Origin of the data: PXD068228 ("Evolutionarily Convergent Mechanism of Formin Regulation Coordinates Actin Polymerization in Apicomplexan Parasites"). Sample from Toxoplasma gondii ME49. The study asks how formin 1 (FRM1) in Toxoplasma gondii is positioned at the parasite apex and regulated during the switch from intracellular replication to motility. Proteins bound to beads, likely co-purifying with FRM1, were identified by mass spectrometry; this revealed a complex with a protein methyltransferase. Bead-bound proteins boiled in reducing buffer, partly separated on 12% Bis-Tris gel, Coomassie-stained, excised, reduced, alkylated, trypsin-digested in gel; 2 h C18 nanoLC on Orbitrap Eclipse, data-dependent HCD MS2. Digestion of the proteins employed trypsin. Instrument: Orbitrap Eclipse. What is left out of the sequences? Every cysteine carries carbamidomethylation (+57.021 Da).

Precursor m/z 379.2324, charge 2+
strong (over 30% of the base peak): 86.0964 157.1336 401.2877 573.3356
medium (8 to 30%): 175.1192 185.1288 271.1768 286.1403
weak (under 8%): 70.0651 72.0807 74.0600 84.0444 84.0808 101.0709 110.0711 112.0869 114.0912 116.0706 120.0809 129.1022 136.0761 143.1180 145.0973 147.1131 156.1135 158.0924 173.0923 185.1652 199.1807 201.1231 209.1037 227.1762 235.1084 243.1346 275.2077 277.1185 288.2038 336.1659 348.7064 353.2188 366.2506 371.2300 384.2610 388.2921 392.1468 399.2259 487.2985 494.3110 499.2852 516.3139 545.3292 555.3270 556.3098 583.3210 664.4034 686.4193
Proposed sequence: AIGDLIR [50%]; alternatively ALGDLLR [50%]
Leucine and isoleucine cannot be told apart here.
Fragment assignments (first sequence):
86.0964: Imm-L/I
112.0869: Imm-R-NH3
157.1336: a2
158.0924: y1-NH3
175.1192: y1
185.1288: b2
199.1807: internal-LI-CO
227.1762: internal-LI
271.1768: y2-NH3
286.1403: internal-IGD
288.2038: y2
384.2610: y3-NH3
399.2259: internal-IGDL
401.2877: y3
499.2852: y4-NH3
516.3139: y4
555.3270: y5-H2O
556.3098: y5-NH3
573.3356: y5
686.4193: y6